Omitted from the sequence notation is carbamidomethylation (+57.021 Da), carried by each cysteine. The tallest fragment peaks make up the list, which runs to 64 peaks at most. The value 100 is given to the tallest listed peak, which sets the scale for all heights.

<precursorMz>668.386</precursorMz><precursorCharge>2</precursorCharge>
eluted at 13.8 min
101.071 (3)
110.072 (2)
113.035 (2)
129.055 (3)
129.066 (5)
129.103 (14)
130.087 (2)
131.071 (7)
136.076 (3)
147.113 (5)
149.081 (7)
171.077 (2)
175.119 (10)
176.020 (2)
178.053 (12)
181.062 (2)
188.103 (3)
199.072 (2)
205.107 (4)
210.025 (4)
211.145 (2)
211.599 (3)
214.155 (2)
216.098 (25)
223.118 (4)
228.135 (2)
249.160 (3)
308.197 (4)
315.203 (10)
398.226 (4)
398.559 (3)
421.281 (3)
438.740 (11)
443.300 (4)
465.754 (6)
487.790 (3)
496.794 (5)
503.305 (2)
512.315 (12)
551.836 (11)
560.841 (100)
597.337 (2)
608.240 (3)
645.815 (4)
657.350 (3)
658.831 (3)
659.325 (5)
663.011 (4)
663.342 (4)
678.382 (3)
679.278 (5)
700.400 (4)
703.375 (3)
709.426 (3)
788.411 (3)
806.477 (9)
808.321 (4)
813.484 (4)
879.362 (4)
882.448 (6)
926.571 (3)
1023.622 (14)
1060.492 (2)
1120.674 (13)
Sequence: TNPPLIQEKPAK
Chance of being right: 99%
Mods: none
Calculated mass: 1334.7558 Da
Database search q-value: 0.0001
Protein match: Eukaryotic translation initiation factor 4 gamma 2 (EIF4G2, P78344)
Location: 521-532
Organism: Homo sapiens
Order not fixed by the main ion series: T1-N2, Q7-E8, P10-A11
Fragment ions: 101.071 [Imm-Q] | 129.103 [y1-H2O] | 130.087 [y1-NH3] | 147.113 [y1] | 188.103 [a2] | 199.072 [b2-NH3] | 211.145 [int PL] | 216.098 [b2] | 308.197 [int PPL] | 315.203 [y3] | 421.281 [int PPLI] | 443.300 [y4] | 503.305 [y9-H2O(2+)] | 512.315 [y9(2+)] | 551.836 [y10-H2O(2+)] | 560.841 [y10(2+)] | 678.382 [int PPLIQE] | 700.400 [y6] | 709.426 [int PLIQEK] | 813.484 [y7] | 926.571 [y8] | 1023.622 [y9] | 1120.674 [y10]

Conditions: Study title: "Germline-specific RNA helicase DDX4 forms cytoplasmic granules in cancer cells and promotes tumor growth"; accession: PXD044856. The specimen is from Homo sapiens. Sample details: treatment: anti-DDX4 immunoprecipitation; extract: immunoprecipitate. Proteolytic enzyme: trypsin. Which instrument and fragmentation? LTQ Orbitrap Elite and HCD.